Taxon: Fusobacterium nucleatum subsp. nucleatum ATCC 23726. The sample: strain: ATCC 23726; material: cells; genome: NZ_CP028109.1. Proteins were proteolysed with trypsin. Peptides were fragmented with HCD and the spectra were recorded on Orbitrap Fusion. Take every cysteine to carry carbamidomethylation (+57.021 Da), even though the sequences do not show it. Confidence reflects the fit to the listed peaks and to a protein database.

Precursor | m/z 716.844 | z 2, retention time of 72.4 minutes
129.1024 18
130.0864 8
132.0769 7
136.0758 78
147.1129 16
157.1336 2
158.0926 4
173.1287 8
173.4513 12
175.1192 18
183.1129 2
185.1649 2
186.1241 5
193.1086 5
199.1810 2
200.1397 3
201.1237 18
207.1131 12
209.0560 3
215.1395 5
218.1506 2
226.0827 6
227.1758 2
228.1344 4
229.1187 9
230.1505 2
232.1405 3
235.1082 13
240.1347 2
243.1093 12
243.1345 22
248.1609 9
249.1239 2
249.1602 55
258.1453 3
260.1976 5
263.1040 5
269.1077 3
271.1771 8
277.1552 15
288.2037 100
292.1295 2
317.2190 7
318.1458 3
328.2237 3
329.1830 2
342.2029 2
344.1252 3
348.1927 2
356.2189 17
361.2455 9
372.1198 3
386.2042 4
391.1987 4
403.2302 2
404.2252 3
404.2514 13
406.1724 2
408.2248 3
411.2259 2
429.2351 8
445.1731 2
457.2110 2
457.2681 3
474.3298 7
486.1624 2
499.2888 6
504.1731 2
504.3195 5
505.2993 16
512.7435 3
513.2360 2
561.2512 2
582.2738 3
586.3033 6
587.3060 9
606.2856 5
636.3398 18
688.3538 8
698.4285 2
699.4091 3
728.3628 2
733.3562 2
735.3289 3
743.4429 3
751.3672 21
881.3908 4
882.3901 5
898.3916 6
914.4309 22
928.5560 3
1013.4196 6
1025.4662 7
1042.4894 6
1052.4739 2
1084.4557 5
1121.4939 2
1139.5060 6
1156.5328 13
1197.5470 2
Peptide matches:
  YLNQYDMTSGLK 99%
Mods: none
Molecular formula: C63H97N15O21S
Theoretical neutral mass: 1431.6704 Da
Explained intensity: 41%
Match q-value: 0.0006
Protein: Pyruvate synthase (nifJ, D5RD18)
Measured neutral mass: 1431.673 Da
Order not fixed by the main ion series: Y1-L2
Identified fragments: 147.1129 (y1); 260.1976 (y2); 317.2190 (y3); 404.2514 (y4); 505.2993 (y5); 636.3398 (y6); 751.3672 (y7); 914.4309 (y8); 1042.4894 (y9); 1156.5328 (y10); 277.1552 (b2); 391.1987 (b3); 129.1024 (y1-H2O); 130.0864 (y1-NH3); 733.3562 (y7-H2O); 1025.4662 (y9-NH3); 512.7435 (y9-H2O++); 513.2360 (y9-NH3++); 1139.5060 (y10-NH3); 249.1602 (a2); 240.1347 (SGL-H2O internal); 258.1453 (SGL internal); 406.1724 (NQY internal); 136.0758 (imm Y)